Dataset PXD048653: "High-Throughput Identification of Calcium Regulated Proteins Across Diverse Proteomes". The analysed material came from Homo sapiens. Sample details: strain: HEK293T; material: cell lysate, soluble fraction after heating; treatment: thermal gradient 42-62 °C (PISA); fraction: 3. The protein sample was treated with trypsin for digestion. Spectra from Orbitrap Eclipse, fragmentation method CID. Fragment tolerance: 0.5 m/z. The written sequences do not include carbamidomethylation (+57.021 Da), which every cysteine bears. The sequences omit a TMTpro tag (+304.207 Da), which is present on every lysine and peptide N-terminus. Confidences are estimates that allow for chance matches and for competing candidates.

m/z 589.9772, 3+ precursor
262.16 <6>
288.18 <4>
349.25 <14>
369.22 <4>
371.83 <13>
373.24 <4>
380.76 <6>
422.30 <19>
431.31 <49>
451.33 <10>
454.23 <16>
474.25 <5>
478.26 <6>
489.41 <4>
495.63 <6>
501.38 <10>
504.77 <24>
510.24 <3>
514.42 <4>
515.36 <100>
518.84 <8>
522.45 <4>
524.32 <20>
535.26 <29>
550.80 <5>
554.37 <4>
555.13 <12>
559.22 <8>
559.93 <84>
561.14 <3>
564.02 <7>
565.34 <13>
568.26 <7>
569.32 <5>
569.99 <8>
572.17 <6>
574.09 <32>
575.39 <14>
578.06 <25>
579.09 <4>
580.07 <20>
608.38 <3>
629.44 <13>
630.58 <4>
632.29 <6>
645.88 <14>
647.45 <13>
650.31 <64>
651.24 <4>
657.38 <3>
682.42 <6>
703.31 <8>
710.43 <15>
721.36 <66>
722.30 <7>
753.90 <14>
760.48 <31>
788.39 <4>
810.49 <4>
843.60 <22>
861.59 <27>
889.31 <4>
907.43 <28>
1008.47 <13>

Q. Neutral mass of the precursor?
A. Evaluating 3 × (m/z − 1.00728) gives 1766.910 Da.

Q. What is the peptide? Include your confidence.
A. LAASITWADGESSR
Probability: 0.99

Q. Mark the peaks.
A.
515.36 → b7-H2O 2+
559.93 → b8 2+
721.36 → y7
650.31 → y6
431.31 → b6 2+
760.48 → b5
535.26 → y5
907.43 → y8
861.59 → b6
504.77 → y9 2+
843.60 → b6-H2O
524.32 → b7 2+
454.23 → y8 2+
710.43 → b11 2+
349.25 → y3
753.90 → b12 2+
645.88 → b10 2+
629.44 → b4-H2O
647.45 → b4
1008.47 → y9
703.31 → y7-H2O
722.30 → y7 isotope
478.26 → y4
632.29 → y6-H2O
262.16 → y2
489.41 → b2
630.58 → b4-H2O isotope
788.39 → b13-H2O 2+
651.24 → y6 isotope
608.38 → b9-H2O 2+

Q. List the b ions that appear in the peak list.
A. b2, b4, b5, b6, b7, b8, b10, b11 and b12.

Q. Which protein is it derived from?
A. Protein Shroom2 (SHROOM2, Q13796), residues 565 to 578.